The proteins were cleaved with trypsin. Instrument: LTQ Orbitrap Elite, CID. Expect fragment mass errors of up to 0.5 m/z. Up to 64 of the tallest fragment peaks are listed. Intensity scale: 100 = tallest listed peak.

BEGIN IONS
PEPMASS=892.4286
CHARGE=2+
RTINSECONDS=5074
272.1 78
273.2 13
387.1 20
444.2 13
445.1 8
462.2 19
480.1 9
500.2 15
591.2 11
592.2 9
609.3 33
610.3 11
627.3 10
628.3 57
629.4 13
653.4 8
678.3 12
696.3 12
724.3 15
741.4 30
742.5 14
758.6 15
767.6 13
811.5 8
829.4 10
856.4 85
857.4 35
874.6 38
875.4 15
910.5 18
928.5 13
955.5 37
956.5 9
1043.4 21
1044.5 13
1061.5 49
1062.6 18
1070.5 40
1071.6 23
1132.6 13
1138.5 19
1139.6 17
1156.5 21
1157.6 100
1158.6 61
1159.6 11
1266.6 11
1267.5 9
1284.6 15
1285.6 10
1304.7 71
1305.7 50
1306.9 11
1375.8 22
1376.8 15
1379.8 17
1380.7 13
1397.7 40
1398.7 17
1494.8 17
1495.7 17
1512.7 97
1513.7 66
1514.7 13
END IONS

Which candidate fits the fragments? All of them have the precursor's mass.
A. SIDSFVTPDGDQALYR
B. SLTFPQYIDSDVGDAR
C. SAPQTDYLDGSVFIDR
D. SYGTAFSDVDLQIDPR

Choice D (SYGTAFSDVDLQIDPR). Matched ions (b and y): 0 for A, 2 for B, 1 for C and 21 for D.

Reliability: 99%
Fragment ions: y2+ 272.1, y3+ 387.1, b5-H2O+ 462.2, b5+ 480.1, y4+ 500.2, b6-H2O+ 609.3, b6+ 627.3, y5+ 628.3, y5+ isotope 629.4, b7-H2O+ 696.3, y6+ 741.4, y6+ isotope 742.5, y14++ 767.6, b8+ 829.4, y7+ 856.4, y7+ isotope 857.4, b9-H2O+ 910.5, b9+ 928.5, y8+ 955.5, y8+ isotope 956.5, b10+ 1043.4, b10+ isotope 1044.5, y9+ 1070.5, y9+ isotope 1071.6, b11-H2O+ 1138.5, b11+ 1156.5, y10+ 1157.6, y10+ isotope 1158.6, b12-H2O+ 1266.6, b12+ 1284.6, b12+ isotope 1285.6, y11+ 1304.7, y11+ isotope 1305.7, y12+ 1375.8, y12+ isotope 1376.8, b13+ 1397.7, b13+ isotope 1398.7, b14-H2O+ 1494.8, b14-H2O+ isotope 1495.7, b14+ 1512.7, b14+ isotope 1513.7